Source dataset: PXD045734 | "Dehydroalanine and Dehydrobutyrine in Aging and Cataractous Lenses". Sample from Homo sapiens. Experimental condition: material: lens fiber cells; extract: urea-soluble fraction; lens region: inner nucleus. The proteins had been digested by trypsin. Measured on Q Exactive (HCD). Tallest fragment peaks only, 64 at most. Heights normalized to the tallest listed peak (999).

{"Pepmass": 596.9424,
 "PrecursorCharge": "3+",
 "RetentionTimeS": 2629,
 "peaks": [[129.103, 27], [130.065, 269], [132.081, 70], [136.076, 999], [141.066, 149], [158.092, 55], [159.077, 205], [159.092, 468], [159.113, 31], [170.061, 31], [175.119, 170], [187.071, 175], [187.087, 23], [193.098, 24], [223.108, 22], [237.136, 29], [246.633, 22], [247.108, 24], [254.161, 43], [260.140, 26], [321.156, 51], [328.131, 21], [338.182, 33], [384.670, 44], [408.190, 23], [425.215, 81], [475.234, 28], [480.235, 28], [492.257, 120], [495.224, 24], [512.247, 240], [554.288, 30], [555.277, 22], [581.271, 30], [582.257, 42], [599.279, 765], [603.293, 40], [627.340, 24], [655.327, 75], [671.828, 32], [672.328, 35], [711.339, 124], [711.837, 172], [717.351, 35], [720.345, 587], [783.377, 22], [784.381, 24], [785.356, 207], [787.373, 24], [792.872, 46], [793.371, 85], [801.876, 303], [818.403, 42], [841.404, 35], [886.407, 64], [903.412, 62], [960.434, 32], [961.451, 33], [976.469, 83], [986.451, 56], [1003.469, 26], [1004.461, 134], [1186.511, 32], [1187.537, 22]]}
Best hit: GEYPRWNTWSSSYR
Certainty: 0.99
Mods: none
Bonds covered: 10 of 13
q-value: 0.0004
From protein: Beta-crystallin B1 (CRYBB1, P53674)
Protein positions: 119-132
Species: Homo sapiens
Neutral mass: 1787.805 Da
Residues whose order the peaks leave open: G1-E2, P4-R5, W6-N7
Identified fragments: 175.119: y1, 338.182: y2, 425.215: y3, 512.247: y4, 599.279: y5, 785.356: y6, 886.407: y7, 720.345: y11^2+, 801.876: y12^2+, 187.071: b2, 603.293: b5, 903.412: b7, 1004.461: b8, 158.092: y1-NH3, 321.156: y2-NH3, 408.190: y3-NH3, 495.224: y4-NH3, 581.271: y5-H2O, 582.257: y5-NH3, 384.670: y6-NH3^2+, 711.339: y11-H2O^2+, 711.837: y11-NH3^2+, 792.872: y12-H2O^2+, 793.371: y12-NH3^2+, 986.451: b8-H2O, 159.077: a2, 976.469: a8, 254.161: int. PR, 655.327: int. PRWNT, 136.076: Y immonium, 159.092: W immonium